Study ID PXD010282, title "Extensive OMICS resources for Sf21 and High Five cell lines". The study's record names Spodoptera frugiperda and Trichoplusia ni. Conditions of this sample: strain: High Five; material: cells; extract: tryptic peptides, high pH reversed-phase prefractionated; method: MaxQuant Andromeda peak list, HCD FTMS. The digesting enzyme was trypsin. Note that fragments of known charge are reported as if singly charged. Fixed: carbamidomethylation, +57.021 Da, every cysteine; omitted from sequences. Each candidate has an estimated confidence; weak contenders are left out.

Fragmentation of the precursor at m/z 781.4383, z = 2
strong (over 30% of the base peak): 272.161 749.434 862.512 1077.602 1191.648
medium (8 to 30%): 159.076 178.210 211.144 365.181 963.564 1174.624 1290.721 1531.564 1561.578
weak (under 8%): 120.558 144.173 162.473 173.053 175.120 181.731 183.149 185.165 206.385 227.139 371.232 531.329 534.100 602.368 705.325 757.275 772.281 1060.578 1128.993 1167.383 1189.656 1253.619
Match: SALVNNTIFATLAAR
Confidence: 0.99
Monoisotopic mass: 1560.8624 Da | Error: -0.2 ppm | Matched intensity: 71% | Cleavages seen: 10 of 14 | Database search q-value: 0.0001 | Precursor neutral mass: 1560.862 Da | Order not fixed by the main ion series: S1-A2, T11-A14
Fragment matches: 175.120 y1 +R, 531.329 y5, 602.368 y6 +A, 749.434 y7 +F, 862.512 y8 +I, 963.564 y9 +T, 1077.602 y10 +N, 1191.648 y11 +N, 1290.721 y12 +V, 159.076 b2 +SA, 272.161 b3 +L, 371.232 b4 +V, 1060.578 y10-17, 1174.624 y11-17